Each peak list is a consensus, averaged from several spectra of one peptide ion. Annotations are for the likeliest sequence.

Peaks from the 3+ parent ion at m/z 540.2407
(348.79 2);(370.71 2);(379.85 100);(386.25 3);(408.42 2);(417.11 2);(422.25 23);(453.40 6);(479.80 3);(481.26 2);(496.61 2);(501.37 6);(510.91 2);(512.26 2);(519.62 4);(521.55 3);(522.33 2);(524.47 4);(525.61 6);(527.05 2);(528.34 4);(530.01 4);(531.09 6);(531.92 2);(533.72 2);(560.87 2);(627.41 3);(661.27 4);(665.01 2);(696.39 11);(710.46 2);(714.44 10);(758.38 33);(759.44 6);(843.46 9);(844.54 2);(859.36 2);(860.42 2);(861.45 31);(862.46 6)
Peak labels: 386.25 y4; 501.37 y5; 661.27 y6; 758.38 y7; 379.85 y7++; 453.40 y8++; 627.41 b4; 714.44 b5; 861.45 b6; 696.39 b5-H2O; 843.46 b6-H2O; 422.25 b6-H2O++; 759.44 y7 13C; 844.54 b6-H2O 13C; 862.46 b6 13C
First choice: [+144.1021]-DFGYSFPC[+57.0215]DGPGR - 99%
Chemical formula: C69[13C]3H99N18[15N]O22S; Calculated monoisotopic mass: 1617.7004 Da; Explained intensity: 79%; Bond coverage: 6 of 12; Protein: Photosystem I P700 chlorophyll a apoprotein A2 (psaB, P56767); Protein positions: 552-564; Organism: Arabidopsis thaliana; Order taken from the database: D1-Y4, G10-R13

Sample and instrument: The sample comes from Arabidopsis thaliana. Fragmentation | CID. Fragment masses are of low resolution, good to about 0.5 m/z.